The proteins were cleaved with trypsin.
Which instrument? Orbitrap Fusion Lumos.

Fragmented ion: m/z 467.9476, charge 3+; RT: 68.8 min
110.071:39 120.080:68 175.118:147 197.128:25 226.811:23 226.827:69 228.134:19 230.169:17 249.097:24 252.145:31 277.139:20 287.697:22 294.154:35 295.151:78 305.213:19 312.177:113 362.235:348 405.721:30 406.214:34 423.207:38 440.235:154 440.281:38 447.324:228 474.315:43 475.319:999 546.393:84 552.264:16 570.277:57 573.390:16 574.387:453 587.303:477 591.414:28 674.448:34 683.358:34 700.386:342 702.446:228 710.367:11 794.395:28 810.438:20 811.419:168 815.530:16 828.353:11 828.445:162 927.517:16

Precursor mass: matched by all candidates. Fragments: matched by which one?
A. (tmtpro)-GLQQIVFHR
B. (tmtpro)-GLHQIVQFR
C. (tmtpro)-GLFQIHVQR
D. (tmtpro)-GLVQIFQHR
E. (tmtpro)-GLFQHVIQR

Option: D; peptide: (tmtpro)-GLVQIFQHR.

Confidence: 99%
Peak assignments:
110.071 → imm(H)
120.080 → imm(F)
175.118 → y1
228.134 → internal-VQ
294.154 → y4^2
295.151 → y2-NH3
305.213 → cleaved tag
312.177 → y2
362.235 → b1
406.214 → y6-NH3^2
423.207 → y3-NH3
440.235 → y3
447.324 → a2
475.319 → b2
546.393 → a3
570.277 → y4-NH3
574.387 → b3
587.303 → y4
674.448 → a4
683.358 → y5-NH3
700.386 → y5
702.446 → b4
811.419 → y6-NH3
815.530 → b5
828.445 → y6
927.517 → y7